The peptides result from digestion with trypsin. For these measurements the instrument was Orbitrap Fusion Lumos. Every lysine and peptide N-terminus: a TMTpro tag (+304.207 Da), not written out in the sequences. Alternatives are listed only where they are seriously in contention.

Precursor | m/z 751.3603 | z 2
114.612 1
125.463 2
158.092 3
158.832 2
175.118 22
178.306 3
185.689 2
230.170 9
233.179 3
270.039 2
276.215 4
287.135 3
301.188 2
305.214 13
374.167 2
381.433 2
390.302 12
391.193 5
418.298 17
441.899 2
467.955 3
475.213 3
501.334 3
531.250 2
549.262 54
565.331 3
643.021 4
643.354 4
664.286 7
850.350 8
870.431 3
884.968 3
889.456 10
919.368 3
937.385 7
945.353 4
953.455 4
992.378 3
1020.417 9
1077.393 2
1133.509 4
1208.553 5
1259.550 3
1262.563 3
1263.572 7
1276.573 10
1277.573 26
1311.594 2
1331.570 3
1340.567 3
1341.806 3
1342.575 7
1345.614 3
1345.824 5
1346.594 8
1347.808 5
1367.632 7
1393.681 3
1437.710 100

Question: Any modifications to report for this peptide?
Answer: Yes. The peptide carries the following: oxidation on M2.

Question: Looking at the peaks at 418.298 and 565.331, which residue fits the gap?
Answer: Delta = 147.033; match: methionine (M) with oxidation (residue mass 147.035).

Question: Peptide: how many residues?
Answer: A total of 11 residues.

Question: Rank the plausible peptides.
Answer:
  LM[+15.9949]SGEDGTSER	confident, 99%

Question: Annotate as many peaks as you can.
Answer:
y1: 175.12
y3: 391.19
y5: 549.26
y6: 664.29
y8: 850.35
y9: 937.39
b1: 418.30
b2: 565.33
b6: 953.46
y1-NH3: 158.09
y2-NH3: 287.14
y3-NH3: 374.17
y4-NH3: 475.21
y5-H2O: 531.25
y9-H2O: 919.37
y10-CH4SO: 1020.42
b2-CH4SO: 501.33
b6-CH4SO: 889.46
a1: 390.30
cleaved tag: 305.21

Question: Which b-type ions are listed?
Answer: b1, b2 and b6.